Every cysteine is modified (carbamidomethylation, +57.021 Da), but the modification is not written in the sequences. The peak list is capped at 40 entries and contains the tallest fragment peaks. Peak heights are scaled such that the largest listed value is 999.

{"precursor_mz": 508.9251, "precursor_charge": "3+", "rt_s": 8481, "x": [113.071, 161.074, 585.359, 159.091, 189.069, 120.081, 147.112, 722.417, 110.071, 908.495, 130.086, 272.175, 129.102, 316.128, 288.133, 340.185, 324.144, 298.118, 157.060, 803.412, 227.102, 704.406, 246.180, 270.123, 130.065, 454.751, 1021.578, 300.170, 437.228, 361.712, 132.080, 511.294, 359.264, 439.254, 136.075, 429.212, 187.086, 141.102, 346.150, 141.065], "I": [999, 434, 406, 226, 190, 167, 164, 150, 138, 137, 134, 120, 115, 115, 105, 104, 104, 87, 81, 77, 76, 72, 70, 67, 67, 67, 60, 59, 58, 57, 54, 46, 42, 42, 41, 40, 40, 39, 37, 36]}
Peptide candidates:
* GMEWLWHPEIVK (secure, 99%)
Modifications: none | Chemical formula: C73H105N17O17S | Monoisotopic mass: 1523.7595 Da | Error: -4.0 ppm | Explained intensity: 67% | Bonds covered: 8 of 11 | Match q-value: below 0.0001 | Protein's organism: Sparus aurata
Annotation: {"110.071": "immonium H", "129.102": "y(1)-H2O", "130.086": "y(1)-NH3", "147.112": "y(1)", "159.091": "immonium W", "161.074": "a(2)", "189.069": "b(2)", "227.102": "internal PE", "246.180": "y(2)", "272.175": "internal WL-CO", "288.133": "internal EW-CO", "298.118": "internal EW-H2O", "300.170": "internal WL", "316.128": "internal EW", "324.144": "internal WH", "340.185": "internal PEI", "359.264": "y(3)", "361.712": "y(6) 2+", "429.212": "internal EWL", "437.228": "internal LWH", "439.254": "internal PEIV", "454.751": "y(7) 2+", "511.294": "y(8) 2+", "585.359": "y(5)", "704.406": "y(6)-H2O", "722.417": "y(6)", "908.495": "y(7)", "1021.578": "y(8)"}

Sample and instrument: This sample is of Sparus aurata origin. Sample conditions: material: skin mucus; treatment: hypoxia. The proteins had been digested by trypsin. Which instrument? Q Exactive.